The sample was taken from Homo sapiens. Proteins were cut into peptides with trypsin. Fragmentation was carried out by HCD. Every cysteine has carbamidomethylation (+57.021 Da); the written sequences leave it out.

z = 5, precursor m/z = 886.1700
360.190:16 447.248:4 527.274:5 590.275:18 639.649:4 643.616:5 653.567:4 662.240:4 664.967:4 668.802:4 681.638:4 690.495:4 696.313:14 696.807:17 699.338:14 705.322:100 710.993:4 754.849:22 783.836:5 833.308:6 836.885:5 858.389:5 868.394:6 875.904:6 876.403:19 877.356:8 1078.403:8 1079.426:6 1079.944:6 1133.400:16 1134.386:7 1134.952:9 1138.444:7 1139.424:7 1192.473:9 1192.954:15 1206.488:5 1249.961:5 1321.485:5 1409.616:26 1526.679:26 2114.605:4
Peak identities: int PYV (360.190), y4 (447.248), y16(3+) (590.275), y17(3+) (643.616), b6 (662.240), y18(3+) (681.638), y13-H2O(2+) (696.313), y13-NH3(2+) (696.807), y6 (699.338), y13(2+) (705.322), y14(2+) (754.849), y8-NH3 (868.394), y16-H2O(2+) (875.904), y23(3+) (876.403), b19(2+) (1078.403), b10 (1133.400), b20(2+) (1134.952), b21(2+) (1192.473), y13 (1409.616)
Top hit: IGDTCDNNQDIDEDGHQNNLDNCPYVPNANQADHDKDGK via the M+1 peak (prob. 50%); alternatively IGDTCDNNQDIDEDGHQNNLDN[+0.9840]CPYVPNANQADHDKDGK (prob. 35%); alternatively anything else (prob. 15%)
Protein match: Thrombospondin-1 (THBS1, P07996); Protein positions: 852-890; Measured neutral mass: 4425.814 Da (M+1 peak)